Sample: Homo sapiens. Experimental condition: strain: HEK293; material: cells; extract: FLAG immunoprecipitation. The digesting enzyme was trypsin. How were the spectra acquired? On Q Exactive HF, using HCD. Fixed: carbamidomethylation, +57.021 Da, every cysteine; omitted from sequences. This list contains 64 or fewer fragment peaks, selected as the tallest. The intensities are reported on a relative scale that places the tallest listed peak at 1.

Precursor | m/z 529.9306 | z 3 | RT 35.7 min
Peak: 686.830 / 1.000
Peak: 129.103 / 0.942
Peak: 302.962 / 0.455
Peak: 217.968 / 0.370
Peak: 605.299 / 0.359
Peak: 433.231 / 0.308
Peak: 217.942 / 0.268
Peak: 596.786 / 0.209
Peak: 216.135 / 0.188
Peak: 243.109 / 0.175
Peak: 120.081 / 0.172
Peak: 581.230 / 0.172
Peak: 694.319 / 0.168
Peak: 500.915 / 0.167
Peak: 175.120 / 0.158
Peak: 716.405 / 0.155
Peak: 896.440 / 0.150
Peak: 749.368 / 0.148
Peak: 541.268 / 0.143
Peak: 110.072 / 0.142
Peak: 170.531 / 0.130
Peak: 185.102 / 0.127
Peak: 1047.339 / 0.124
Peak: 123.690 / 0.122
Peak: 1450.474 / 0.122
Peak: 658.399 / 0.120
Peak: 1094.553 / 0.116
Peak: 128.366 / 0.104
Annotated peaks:
m/z 175.120: y1
m/z 216.135: b2
m/z 433.231: y6²⁺
m/z 541.268: y8²⁺
m/z 596.786: y9-NH3²⁺
m/z 605.299: y9²⁺
m/z 686.830: y10²⁺
Candidate: SKYQTDLYERER [fairly confident]
PTMs: none | Calculated mass: 1586.7689 Da | Error: +0.7 ppm | Bonds covered: 5 of 11 | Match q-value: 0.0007 | Organism: Homo sapiens | Observed mass: 1586.770 Da | Order taken from the database: S1-K2, T5-D6, L7-E11